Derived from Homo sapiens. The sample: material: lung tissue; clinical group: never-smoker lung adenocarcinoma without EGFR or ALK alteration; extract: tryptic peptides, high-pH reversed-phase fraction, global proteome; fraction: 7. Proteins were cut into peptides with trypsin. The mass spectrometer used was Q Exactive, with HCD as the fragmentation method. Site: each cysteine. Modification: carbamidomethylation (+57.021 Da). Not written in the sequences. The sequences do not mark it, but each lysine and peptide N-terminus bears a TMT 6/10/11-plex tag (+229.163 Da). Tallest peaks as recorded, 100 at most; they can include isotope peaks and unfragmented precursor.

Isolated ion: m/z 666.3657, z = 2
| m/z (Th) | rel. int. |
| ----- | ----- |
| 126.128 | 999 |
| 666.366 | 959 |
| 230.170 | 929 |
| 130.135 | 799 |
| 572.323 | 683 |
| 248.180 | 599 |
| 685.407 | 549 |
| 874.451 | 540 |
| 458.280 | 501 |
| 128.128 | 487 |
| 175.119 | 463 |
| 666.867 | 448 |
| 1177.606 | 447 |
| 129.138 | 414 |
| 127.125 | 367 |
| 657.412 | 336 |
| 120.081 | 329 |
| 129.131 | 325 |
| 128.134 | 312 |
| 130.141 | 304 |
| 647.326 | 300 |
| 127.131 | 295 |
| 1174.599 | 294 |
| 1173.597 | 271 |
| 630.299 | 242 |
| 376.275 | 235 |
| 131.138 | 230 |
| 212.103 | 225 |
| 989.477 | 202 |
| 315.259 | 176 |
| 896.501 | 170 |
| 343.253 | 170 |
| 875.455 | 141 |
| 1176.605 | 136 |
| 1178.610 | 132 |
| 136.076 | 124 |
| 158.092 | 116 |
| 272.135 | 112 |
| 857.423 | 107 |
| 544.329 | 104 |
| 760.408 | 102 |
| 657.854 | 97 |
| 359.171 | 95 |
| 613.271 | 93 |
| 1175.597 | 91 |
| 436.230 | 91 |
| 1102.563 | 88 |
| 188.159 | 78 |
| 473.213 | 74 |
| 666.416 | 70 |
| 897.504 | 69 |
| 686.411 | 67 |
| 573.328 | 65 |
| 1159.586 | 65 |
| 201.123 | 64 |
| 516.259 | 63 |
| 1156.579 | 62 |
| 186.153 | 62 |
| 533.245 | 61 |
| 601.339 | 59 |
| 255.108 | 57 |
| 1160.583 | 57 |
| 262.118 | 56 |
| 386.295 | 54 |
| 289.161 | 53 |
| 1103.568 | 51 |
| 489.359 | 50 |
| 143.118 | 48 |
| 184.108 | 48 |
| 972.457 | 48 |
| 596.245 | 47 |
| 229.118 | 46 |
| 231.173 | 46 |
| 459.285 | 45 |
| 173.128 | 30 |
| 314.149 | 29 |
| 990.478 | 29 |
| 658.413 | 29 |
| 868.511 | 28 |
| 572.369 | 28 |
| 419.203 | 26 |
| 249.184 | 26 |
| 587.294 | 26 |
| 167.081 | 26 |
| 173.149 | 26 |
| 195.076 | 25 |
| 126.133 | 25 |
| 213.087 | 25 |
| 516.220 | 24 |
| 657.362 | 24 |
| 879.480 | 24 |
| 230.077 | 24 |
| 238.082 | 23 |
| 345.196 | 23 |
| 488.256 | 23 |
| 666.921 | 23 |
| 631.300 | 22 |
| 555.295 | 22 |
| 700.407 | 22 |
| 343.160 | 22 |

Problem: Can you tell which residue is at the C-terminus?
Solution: R (arginine).

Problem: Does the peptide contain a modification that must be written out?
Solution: Negative.

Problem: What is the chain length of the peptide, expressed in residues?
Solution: 9 residues.

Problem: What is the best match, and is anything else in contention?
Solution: LDNLPNFNR (high)

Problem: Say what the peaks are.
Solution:
175.12  y1 +R
289.16  y2 +N
436.23  y3 +F
647.33  y5 +PN
760.41  y6 +L
874.45  y7 +N
989.48  y8 +D
343.25  b1 +L
458.28  b2 +D
572.32  b3 +N
685.41  b4 +L
896.50  b6 +PN
158.09  y1-17
272.14  y2-17
419.20  y3-17
533.25  y4-17
630.30  y5-17
857.42  y7-17
972.46  y8-17
555.30  b3-17
879.48  b6-17
315.26  a1
544.33  a3
657.41  a4
868.51  a6
657.36  prec-18(2+)
657.85  prec-17(2+)
666.37  prec(2+)
184.11  int(PN-28)
212.10  int(PN)
230.08  int(DN)
262.12  int(NF)
343.16  int(DNL)
359.17  int(PNF)
473.21  int(PNFN)
120.08  immonium F
230.17  intact tag
126.13  reporter
126.13  reporter
127.13  reporter
127.13  reporter
128.13  reporter
128.13  reporter
129.13  reporter
129.14  reporter
130.14  reporter
130.14  reporter
131.14  reporter
231.17  intact tag 13C
459.29  b2 13C
573.33  b3 13C
631.30  y5-17 13C
658.41  a4 13C
666.87  prec(2+) 13C
686.41  b4 13C
875.46  y7 13C
897.50  b6 13C
990.48  y8 13C